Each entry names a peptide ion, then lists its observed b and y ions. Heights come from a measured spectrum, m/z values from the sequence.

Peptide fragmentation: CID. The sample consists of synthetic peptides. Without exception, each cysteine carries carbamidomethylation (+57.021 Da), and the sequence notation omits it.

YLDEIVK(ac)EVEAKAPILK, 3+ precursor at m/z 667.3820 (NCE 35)
277.155=5 b2|370.755=1 y7²⁺|392.182=4 b3|435.276=1 y8²⁺|
470.334=1 y4|484.811=2 y9²⁺|521.224=3 b4|541.371=2 y5|
549.332=4 y10²⁺|630.822=2 b10²⁺|634.308=10 b5|683.919=19 y12²⁺|
740.503=15 y7|804.982=11 y14²⁺|862.496=100 y15²⁺|869.545=1 y8|
870.975=2 b15²⁺|903.482=1 b7|919.038=8 y16²⁺|1032.525=1 b8|
1097.656=1 y10

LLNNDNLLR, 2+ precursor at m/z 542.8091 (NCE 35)
175.119=6 y1|227.175=20 b2|258.169=1 y4²⁺|288.203=17 y2|
341.218=8 b3|372.704=1 y6²⁺|401.287=6 y3|429.725=35 y7²⁺|
455.261=8 b4|486.267=25 y8²⁺|515.330=20 y4|570.288=9 b5|
630.357=15 y5|684.331=11 b6|744.400=18 y6|797.415=3 b7|
858.443=100 y7|910.499=3 b8|971.527=2 y8